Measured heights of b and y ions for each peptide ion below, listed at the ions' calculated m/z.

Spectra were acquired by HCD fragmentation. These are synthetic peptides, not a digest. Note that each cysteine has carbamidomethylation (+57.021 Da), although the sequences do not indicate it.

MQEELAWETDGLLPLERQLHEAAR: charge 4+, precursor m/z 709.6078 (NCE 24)
260.106 373 b2
389.149 110 b3
440.577 121 y11+++
478.272 44 y12+++
490.773 11 y8++
515.967 11 y13+++
518.192 88 b4
534.974 55 y14+++
555.294 11 y9++
573.316 33 y15+++
583.295 22 y5
606.999 187 y16+++
611.836 11 y10++
631.276 121 b5
650.013 110 y17+++
660.363 999 y11++
702.313 296 b6
712.039 263 y18+++
716.905 351 y12++
735.719 187 y19+++
773.413 154 y20+++
801.957 362 y14++
816.427 88 y21+++
859.471 571 y15++
888.392 121 b7
909.995 549 y16++
974.516 263 y17++
1017.435 44 b8
1067.556 132 y18++
1103.074 66 y19++
1159.616 33 y20++
1290.531 44 b11
1403.615 22 b12

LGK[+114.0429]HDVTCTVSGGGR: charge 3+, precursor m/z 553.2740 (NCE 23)
217.111 10 y5++
266.646 30 y6++
289.162 30 y3
317.169 20 y7++
346.183 210 y4
382.706 50 b6++
397.185 60 y8++
433.215 999 y5
447.709 70 y9++
497.243 10 y10++
513.245 230 b8++
532.284 310 y6
554.756 150 y11++
563.769 420 b9++
613.303 559 b10++
623.286 10 y12++
633.331 230 y7
656.819 190 b11++
685.330 20 b12++
744.355 20 y13++
764.405 80 b6
793.362 110 y8
865.453 70 b7
894.410 50 y9
1025.483 30 b8
1126.531 20 b9

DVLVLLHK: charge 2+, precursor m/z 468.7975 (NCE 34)
147.113 100 y1
215.103 999 b2
284.172 859 y2
328.187 330 b3
361.750 140 y6++
397.256 330 y3
411.284 20 y7++
427.255 90 b4
510.340 669 y4
540.339 20 b5
609.408 749 y5
722.492 889 y6

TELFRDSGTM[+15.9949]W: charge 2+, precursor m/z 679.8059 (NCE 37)
205.097 430 y1
231.098 999 b2
344.182 154 b3
352.133 215 y2
647.351 123 b5
762.378 200 b6
849.410 77 b7
868.362 61 y7
906.432 369 b8
1007.479 369 b9
1015.430 123 y8
1128.514 123 y9
1154.515 108 b10

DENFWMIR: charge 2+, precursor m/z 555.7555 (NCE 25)
175.119 220 y1
245.077 480 b2
288.203 210 y2
359.120 370 b3
376.699 30 y5++
419.243 549 y3
433.721 40 y6++
506.188 160 b4
605.323 999 y4
692.267 50 b5
752.391 509 y5
823.308 30 b6
866.434 839 y6

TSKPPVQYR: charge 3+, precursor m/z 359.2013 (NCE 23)
175.119 60 y1
189.087 80 b2
233.624 20 y3++
256.147 120 b5++
305.682 20 b6++
331.685 40 y5++
338.182 170 y2
380.211 999 y6++
414.235 70 b4
444.259 420 y7++
466.241 589 y3
487.775 470 y8++
511.287 80 b5
565.309 60 y4
610.356 30 b6
662.362 140 y5
759.415 370 y6

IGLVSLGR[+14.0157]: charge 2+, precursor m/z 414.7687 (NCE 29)
171.113 240 b2
189.135 70 y1
246.156 70 y2
273.174 10 y5++
284.197 270 b3
359.240 100 y3
383.265 10 b4
446.272 999 y4
545.341 739 y5
658.425 260 y6
715.446 959 y7

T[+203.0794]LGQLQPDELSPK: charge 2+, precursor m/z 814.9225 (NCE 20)
244.166 140 y2
331.198 120 y3
418.218 40 b2
444.282 20 y4
573.324 20 y5
577.806 80 y10++
606.317 450 y11++
662.859 30 y12++
785.404 999 y7
913.463 420 y8
1026.547 270 y9
1154.605 30 y10
1211.627 210 y11